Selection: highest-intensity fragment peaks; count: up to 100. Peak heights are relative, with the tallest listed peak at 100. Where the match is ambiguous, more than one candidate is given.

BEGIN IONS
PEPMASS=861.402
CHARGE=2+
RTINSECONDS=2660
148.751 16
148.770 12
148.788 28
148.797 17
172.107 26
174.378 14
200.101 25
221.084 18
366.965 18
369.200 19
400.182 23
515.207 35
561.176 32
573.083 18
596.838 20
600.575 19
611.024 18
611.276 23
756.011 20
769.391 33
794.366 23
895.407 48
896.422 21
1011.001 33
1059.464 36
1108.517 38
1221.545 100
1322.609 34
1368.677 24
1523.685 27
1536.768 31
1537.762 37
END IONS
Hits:
#1 (+57.02)-AAAEDVNVTFEDQQK, uncertain
Measured neutral mass: 1720.789 Da
Annotation: 172.107 = a(2) | 200.101 = b(2) | 400.182 = b(4) | 515.207 = b(5) | 794.366 = y(6) | 895.407 = y(7) | 1108.517 = y(9) | 1322.609 = y(11)

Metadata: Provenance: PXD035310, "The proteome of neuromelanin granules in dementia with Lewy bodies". Sample source (organism): Homo sapiens. Cleavage enzyme: trypsin. Mass spectrometer: Orbitrap Fusion Lumos. Fragmentation method: HCD.